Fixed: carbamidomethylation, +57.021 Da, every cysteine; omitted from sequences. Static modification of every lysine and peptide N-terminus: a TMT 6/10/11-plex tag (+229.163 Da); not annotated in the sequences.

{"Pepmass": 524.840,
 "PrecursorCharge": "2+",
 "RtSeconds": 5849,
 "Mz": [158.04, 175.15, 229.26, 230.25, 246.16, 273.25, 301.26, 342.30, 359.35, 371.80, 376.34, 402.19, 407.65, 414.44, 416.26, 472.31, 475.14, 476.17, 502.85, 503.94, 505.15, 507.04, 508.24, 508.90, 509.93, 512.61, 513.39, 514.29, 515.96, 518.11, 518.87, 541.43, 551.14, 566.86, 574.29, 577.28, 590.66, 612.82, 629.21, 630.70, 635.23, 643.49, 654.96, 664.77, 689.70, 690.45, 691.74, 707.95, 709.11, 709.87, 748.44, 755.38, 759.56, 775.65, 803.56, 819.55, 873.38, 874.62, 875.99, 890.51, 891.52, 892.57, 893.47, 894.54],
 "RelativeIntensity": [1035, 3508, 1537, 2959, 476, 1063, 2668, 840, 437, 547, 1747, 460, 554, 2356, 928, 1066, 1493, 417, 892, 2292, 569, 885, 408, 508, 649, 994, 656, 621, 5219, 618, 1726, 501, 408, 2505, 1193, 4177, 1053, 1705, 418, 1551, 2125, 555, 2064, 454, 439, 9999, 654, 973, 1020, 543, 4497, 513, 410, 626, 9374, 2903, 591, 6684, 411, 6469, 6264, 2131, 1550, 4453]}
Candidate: ALYLIAR, 0.99
PTMs: only the fixed ones; Theoretical neutral mass: 1047.6644 Da; Explained intensity: 45%; Bond coverage: 6 of 6; Order taken from the database: none
Assigned peaks: [(690.45, "b(4)"), (803.56, "b(5)"), (874.62, "b(6)"), (515.96, "precursor-H2O(2+)"), (748.44, "y(6)"), (577.28, "b(3)"), (175.15, "y(1)"), (301.26, "b(1)"), (414.44, "b(2)"), (472.31, "y(4)"), (273.25, "a(1)"), (158.04, "y(1)-NH3"), (342.30, "y(3)-NH3"), (775.65, "a(5)"), (246.16, "y(2)"), (359.35, "y(3)")]

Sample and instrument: The material is from Paratrimastix pyriformis. Sample details: material: cells; tmt channels: differential centrifugation subcellular fractions (LOPIT). enzyme=trypsin. MS2 spectra: CID, acquired on Orbitrap Fusion. Fragments were measured at unit resolution, so match them within 0.5 m/z.